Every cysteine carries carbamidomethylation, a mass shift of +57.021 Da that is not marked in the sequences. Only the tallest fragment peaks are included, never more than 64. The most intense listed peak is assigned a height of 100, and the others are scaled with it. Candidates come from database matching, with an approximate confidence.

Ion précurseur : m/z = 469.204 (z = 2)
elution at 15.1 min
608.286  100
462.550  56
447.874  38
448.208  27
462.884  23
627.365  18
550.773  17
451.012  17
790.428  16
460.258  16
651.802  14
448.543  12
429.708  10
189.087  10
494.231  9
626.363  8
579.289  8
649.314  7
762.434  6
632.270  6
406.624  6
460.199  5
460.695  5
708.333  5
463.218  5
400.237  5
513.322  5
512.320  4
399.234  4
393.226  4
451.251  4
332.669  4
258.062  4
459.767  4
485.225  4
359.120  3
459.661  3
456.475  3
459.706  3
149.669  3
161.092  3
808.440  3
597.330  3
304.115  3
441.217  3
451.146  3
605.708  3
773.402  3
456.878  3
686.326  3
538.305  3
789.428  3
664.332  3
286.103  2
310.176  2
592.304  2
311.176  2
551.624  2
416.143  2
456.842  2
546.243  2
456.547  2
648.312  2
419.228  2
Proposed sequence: DNEGEAFR [very likely, 90%]
Calculated mass: 936.3937 Da
Cleavages seen: 4 of 7
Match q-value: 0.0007
Measured neutral mass: 936.393 Da
Labelled peaks: 393.226 y3; 579.289 y5; 708.333 y6; 359.120 b3; 416.143 b4; 460.199 p-18^2; 460.695 p-17^2

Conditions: organism=Staphylococcus aureus. Enzyme: trypsin. Mass spectrometer: LTQ Orbitrap. Fragmentation method: CID.